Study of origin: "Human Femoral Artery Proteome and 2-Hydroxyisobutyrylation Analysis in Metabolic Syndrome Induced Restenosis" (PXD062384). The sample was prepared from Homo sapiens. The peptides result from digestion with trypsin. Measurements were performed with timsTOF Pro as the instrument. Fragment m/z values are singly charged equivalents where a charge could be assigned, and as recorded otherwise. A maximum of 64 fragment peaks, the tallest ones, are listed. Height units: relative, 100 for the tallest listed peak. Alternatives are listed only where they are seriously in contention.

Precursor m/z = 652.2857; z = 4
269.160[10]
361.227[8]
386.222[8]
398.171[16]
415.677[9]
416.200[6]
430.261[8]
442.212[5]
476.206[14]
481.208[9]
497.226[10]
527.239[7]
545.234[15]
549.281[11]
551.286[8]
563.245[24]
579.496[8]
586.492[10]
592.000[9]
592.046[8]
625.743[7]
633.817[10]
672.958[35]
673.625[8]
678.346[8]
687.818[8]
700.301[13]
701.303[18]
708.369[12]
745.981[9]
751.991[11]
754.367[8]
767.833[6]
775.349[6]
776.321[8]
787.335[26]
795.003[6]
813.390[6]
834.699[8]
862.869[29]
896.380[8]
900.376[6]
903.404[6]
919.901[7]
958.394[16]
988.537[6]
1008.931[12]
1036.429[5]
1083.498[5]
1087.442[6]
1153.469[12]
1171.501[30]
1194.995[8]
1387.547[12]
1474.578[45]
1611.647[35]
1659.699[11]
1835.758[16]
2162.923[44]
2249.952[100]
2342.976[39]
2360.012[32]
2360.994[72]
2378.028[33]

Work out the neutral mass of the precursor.
Take the m/z, subtract 1.00728, multiply what remains by 4, and you get 2605.114 Da.

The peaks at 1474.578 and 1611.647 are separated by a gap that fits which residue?
The separation is 137.069, consistent with histidine (H) at residue mass 137.059.

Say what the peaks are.
y18 2249.95, y19-NH3 2360.99, y12 1474.58, y17 2162.92, y13 1611.65, y19 2378.03, y19-H2O 2360.01, y14^2 862.87, y5 563.25, int(SFY) 398.17, y15-NH3 1835.76, y8 958.39, y5-H2O 545.23, y4 476.21, y6 700.30, y11 1387.55, y10^2 625.74, y9 1087.44

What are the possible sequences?
- DLQSFYQLHSHYEEEHSGEDR, secure

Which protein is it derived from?
Rabenosyn-5 (RBSN, Q9H1K0), residues 22 to 42.

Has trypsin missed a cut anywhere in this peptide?
None present.

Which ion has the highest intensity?
The peak at m/z 2249.952 comes from y18, that is, the last 18 residues (SFYQLHSHYEEEHSGEDR), charge 1+.